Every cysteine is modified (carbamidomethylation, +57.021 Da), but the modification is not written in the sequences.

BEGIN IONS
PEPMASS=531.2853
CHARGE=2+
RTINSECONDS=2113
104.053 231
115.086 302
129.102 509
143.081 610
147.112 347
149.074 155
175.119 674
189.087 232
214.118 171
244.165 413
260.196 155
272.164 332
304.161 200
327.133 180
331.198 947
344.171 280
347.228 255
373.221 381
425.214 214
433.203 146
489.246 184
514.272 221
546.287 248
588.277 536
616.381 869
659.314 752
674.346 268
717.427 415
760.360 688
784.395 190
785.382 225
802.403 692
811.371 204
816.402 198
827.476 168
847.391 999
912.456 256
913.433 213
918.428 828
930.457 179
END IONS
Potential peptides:
1. DTQTPFKPK (confidence 0.99)
Mods: none
Error: +0.7 ppm
Explained intensity: 21%
Backbone bonds with an ion: 4 of 8
From protein: IQ motif and ubiquitin-like domain-containing protein (g.24418, A0A1B6EU80)
Protein positions: 15-23
Peak labels: 147.112: y1 +K, 244.165: y2 +P, 616.381: y5 +PFK, 717.427: y6 +T, 129.102: y1-H2O, 827.476: y7-H2O, 327.133: b3-H2O, 189.087: a2
Looks chimeric with: AAASTAYYSR (2+, m/z 530.76): 143.081: b2, 175.119: y1, 214.118: b3, 425.214: y3, 588.277: y4, 659.314: y5, 760.360: y6, 847.391: y7, 918.428: y8

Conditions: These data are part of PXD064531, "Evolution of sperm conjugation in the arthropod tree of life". Conditions of this sample: organism: Cuerna striata; material: spermatostyles (pooled from several males); extract: SDS-PAGE gel slice, in-gel tryptic digest; fraction: gel slice 2. Digestion was done with trypsin. Spectra were acquired on Orbitrap Fusion Lumos.